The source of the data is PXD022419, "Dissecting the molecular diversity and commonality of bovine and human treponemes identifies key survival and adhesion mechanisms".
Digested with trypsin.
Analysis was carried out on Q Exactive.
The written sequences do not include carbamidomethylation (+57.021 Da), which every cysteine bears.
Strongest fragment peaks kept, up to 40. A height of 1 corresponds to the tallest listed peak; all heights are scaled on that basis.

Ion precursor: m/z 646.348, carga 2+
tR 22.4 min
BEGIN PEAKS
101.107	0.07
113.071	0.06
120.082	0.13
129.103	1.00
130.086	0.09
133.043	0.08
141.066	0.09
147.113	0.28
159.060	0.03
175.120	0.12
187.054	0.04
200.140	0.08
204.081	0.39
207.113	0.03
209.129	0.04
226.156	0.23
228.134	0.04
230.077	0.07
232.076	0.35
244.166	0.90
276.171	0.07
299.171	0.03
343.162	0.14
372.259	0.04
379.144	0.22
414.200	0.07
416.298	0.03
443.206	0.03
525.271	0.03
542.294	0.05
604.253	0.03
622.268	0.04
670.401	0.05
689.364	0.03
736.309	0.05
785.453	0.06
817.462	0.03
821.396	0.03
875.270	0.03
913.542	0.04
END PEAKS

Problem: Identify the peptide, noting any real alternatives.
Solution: CAFKDNLAKPK
Match confidence: confident
Alternatives: -

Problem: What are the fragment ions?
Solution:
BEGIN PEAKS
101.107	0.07 Imm-K
113.071	0.06 none
120.082	0.13 Imm-F
129.103	1.00 y1-H2O
130.086	0.09 y1-NH3
133.043	0.08 a1
141.066	0.09 none
147.113	0.28 y1
159.060	0.03 none
175.120	0.12 none
187.054	0.04 none
200.140	0.08 internal-AK
204.081	0.39 a2
207.113	0.03 none
209.129	0.04 none
226.156	0.23 y2-H2O
228.134	0.04 internal-NL
230.077	0.07 internal-DN
232.076	0.35 b2
244.166	0.90 y2
276.171	0.07 internal-FK
299.171	0.03 internal-NLA
343.162	0.14 internal-DNL
372.259	0.04 y3
379.144	0.22 b3
414.200	0.07 internal-DNLA
416.298	0.03 none
443.206	0.03 none
525.271	0.03 none
542.294	0.05 none
604.253	0.03 b5-H2O
622.268	0.04 b5
670.401	0.05 none
689.364	0.03 none
736.309	0.05 b6
785.453	0.06 y7
817.462	0.03 none
821.396	0.03 none
875.270	0.03 none
913.542	0.04 y8
END PEAKS

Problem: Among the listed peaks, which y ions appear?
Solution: y1, y2, y3, y7 and y8.

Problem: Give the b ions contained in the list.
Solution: b2, b3, b5 and b6.

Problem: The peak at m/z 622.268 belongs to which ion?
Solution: At m/z 622.268: b5, corresponding to the first 5 residues (CAFKD), charge 1+.

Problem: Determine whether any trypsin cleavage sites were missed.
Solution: Total missed: 1 (after K4).